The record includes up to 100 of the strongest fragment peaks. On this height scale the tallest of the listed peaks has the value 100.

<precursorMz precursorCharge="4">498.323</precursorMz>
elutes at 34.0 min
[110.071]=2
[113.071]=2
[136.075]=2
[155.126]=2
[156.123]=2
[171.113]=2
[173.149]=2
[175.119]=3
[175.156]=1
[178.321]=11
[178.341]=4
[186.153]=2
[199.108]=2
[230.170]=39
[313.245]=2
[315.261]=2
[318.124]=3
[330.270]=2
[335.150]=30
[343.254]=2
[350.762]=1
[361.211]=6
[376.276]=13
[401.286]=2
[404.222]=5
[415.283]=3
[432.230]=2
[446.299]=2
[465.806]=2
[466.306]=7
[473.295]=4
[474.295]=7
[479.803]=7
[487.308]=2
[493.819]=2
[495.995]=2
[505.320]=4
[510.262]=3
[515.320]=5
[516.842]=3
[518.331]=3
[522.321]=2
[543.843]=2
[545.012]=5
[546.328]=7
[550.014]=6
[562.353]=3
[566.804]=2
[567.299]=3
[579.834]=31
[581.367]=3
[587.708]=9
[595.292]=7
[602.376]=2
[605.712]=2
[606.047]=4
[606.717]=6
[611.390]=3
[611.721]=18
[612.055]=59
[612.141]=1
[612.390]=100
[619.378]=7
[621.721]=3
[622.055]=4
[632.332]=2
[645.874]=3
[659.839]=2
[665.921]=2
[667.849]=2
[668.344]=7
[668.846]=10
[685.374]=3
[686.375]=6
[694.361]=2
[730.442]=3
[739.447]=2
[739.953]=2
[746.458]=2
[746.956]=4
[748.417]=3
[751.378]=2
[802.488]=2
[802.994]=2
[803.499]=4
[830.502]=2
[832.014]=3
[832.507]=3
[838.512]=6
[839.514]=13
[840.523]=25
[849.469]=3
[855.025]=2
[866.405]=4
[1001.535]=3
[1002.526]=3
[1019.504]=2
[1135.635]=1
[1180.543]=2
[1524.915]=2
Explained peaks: 230.170 = tag ion | 315.261 = a1 | 343.254 = b1 | 350.762 = b2^2 | 376.276 = y1 | 415.283 = b3^2 | 479.803 = b4^2 | 487.308 = y2-H2O | 493.819 = prec-H2O^4 | 495.995 = b7^3 | 505.320 = y2 | 515.320 = b5^2 | 516.842 = y5^2 | 550.014 = y8^3 | 581.367 = y6^2
Putative peptide: (tmt)-IK(tmt)EEAVK(tmt)EK(tmt)
Match confidence: 0.90
Theoretical neutral mass: 1989.2646 Da | Matched intensity: 15% | Bonds covered: 7 of 8 | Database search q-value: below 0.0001 | Protein match: Ribosomal L1 domain-containing protein 1 (RSL1D1, O76021) | Protein's organism: Homo sapiens | Observed mass: 1989.263 Da | Order not fixed by the main ion series: V6-K7

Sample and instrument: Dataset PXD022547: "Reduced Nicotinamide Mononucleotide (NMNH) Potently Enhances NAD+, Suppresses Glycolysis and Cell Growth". Taxonomy: Homo sapiens. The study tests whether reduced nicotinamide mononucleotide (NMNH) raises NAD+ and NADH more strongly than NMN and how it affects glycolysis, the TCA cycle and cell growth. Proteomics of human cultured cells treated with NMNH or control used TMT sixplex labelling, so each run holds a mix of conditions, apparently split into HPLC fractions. Sample conditions: material: cultured cells. Protein cleavage by trypsin. Run on Orbitrap Fusion Lumos, fragmented with HCD.